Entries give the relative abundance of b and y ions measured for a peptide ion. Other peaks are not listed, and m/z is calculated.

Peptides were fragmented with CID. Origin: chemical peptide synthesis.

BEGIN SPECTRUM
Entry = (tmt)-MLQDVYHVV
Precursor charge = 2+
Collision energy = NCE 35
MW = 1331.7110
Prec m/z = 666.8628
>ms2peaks
pk 354.214 4 "y3"
pk 486.761 1 "y8 2+"
pk 517.277 2 "y4"
pk 558.789 72 "b7 2+"
pk 602.353 1 "b3"
pk 608.323 100 "b8 2+"
pk 616.345 5 "y5"
pk 717.380 15 "b4"
pk 816.449 14 "b5"
pk 979.512 38 "b6"
pk 1116.571 2 "b7"
END SPECTRUM

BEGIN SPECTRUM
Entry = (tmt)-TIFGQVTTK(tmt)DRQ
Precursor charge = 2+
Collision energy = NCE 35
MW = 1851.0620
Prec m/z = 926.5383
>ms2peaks
pk 303.178 28 "y2"
pk 331.218 23 "b1"
pk 418.204 5 "y3"
pk 444.302 26 "b2"
pk 591.370 24 "b3"
pk 631.357 2 "y9 2+"
pk 648.392 12 "b4"
pk 704.891 5 "y10 2+"
pk 717.940 6 "b9 2+"
pk 761.433 16 "y11 2+"
pk 775.462 57 "y4"
pk 776.450 41 "b5"
pk 853.504 100 "b11 2+"
pk 875.519 34 "b6"
pk 876.510 41 "y5"
pk 976.567 15 "b7"
pk 977.558 34 "y6"
pk 1076.626 22 "y7"
pk 1077.614 13 "b8"
pk 1204.685 10 "y8"
pk 1261.706 40 "y9"
pk 1408.775 51 "y10"
pk 1434.872 7 "b9"
pk 1521.859 21 "y11"
pk 1549.899 62 "b10"
END SPECTRUM

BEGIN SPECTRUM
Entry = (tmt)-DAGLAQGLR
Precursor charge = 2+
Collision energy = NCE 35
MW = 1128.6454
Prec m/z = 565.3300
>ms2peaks
pk 175.119 11 "y1"
pk 288.203 1 "y2"
pk 345.197 46 "b1"
pk 393.235 2 "y8 2+"
pk 416.234 11 "b2"
pk 473.256 22 "b3"
pk 544.320 20 "y5"
pk 586.340 41 "b4"
pk 657.404 40 "y6"
pk 714.426 22 "y7"
pk 785.463 100 "y8"
pk 842.457 39 "b7"
pk 955.541 27 "b8"
END SPECTRUM

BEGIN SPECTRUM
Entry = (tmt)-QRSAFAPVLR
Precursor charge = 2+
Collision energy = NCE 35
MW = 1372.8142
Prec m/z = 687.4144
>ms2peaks
pk 288.203 3 "y2"
pk 358.229 12 "b1"
pk 387.271 3 "y3"
pk 410.237 11 "b5 2+"
pk 430.753 5 "y8 2+"
pk 445.756 23 "b6 2+"
pk 484.324 20 "y4"
pk 494.282 26 "b7 2+"
pk 508.804 11 "y9 2+"
pk 514.330 25 "b2"
pk 543.817 60 "b8 2+"
pk 555.361 20 "y5"
pk 600.359 94 "b9 2+"
pk 601.362 20 "b3"
pk 672.399 32 "b4"
pk 702.430 6 "y6"
pk 773.467 23 "y7"
pk 819.467 18 "b5"
pk 860.499 65 "y8"
pk 890.505 34 "b6"
pk 987.557 2 "b7"
pk 1016.600 5 "y9"
pk 1086.626 20 "b8"
pk 1199.710 100 "b9"
END SPECTRUM

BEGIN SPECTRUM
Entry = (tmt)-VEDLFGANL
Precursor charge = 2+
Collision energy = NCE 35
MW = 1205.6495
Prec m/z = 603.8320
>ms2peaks
pk 246.145 33 "y2"
pk 317.182 3 "y3"
pk 329.239 3 "b1"
pk 374.203 16 "y4"
pk 458.281 5 "b2"
pk 521.272 21 "y5"
pk 573.308 5 "b3"
pk 634.356 1 "y6"
pk 686.392 41 "b4"
pk 749.383 3 "y7"
pk 833.461 88 "b5"
pk 890.482 32 "b6"
pk 961.519 100 "b7"
pk 1075.562 10 "b8"
END SPECTRUM

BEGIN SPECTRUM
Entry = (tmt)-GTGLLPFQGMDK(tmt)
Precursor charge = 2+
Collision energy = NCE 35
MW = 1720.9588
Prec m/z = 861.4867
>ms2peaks
pk 287.192 2 "b1"
pk 376.276 35 "y1"
pk 388.239 4 "b2"
pk 445.261 14 "b3"
pk 491.303 4 "y2"
pk 526.276 1 "y7 2+"
pk 558.345 49 "b4"
pk 622.343 3 "y3"
pk 671.429 58 "b5"
pk 679.365 13 "y4"
pk 768.482 2 "b6"
pk 807.423 6 "y5"
pk 915.550 5 "b7"
pk 954.492 5 "y6"
pk 1043.609 7 "b8"
pk 1051.544 100 "y7"
pk 1100.630 2 "b9"
pk 1164.628 15 "y8"
pk 1231.671 3 "b10"
pk 1277.713 2 "y9"
pk 1334.734 5 "y10"
pk 1346.698 30 "b11"
pk 1435.782 2 "y11"
END SPECTRUM

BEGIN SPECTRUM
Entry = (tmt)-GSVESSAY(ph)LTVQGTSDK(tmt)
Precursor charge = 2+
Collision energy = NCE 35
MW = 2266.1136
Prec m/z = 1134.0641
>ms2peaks
pk 374.224 7 "b2"
pk 376.276 67 "y1"
pk 473.292 21 "b3"
pk 491.303 10 "y2"
pk 532.793 2 "y8 2+"
pk 578.335 15 "y3"
pk 589.335 3 "y9 2+"
pk 602.335 100 "b4"
pk 679.382 7 "y4"
pk 689.367 29 "b5"
pk 736.404 42 "y5"
pk 746.368 3 "y11 2+"
pk 776.399 29 "b6"
pk 789.884 7 "y12 2+"
pk 833.400 4 "y13 2+"
pk 847.436 58 "b7"
pk 864.462 52 "y6"
pk 897.922 4 "y14 2+"
pk 947.456 3 "y15 2+"
pk 963.531 35 "y7"
pk 990.972 7 "y16 2+"
pk 1064.578 51 "y8"
pk 1090.466 42 "b8"
pk 1177.663 28 "y9"
pk 1203.550 30 "b9"
pk 1304.597 5 "b10"
pk 1403.666 22 "b11"
pk 1420.692 25 "y10"
pk 1491.729 15 "y11"
pk 1531.724 29 "b12"
pk 1578.761 8 "y12"
pk 1588.746 3 "b13"
pk 1665.793 26 "y13"
pk 1689.793 1 "b14"
pk 1776.825 7 "b15"
pk 1794.836 10 "y14"
pk 1891.852 42 "b16"
pk 1893.904 10 "y15"
pk 1980.936 5 "y16"
END SPECTRUM

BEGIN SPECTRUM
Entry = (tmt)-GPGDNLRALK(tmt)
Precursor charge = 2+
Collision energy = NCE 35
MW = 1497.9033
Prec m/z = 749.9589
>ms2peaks
pk 287.192 11 "b1"
pk 376.276 30 "y1"
pk 441.266 6 "b3"
pk 470.264 2 "b7 2+"
pk 472.316 70 "y6 2+"
pk 489.360 10 "y2"
pk 529.830 4 "y7 2+"
pk 556.293 100 "b4"
pk 558.340 1 "y8 2+"
pk 560.397 19 "y3"
pk 562.325 16 "b9 2+"
pk 606.867 24 "y9 2+"
pk 670.336 11 "b5"
pk 716.498 20 "y4"
pk 783.420 2 "b6"
pk 829.582 8 "y5"
pk 939.521 9 "b7"
pk 943.625 86 "y6"
pk 1010.558 5 "b8"
pk 1058.652 2 "y7"
pk 1123.642 16 "b9"
pk 1212.726 15 "y9"
END SPECTRUM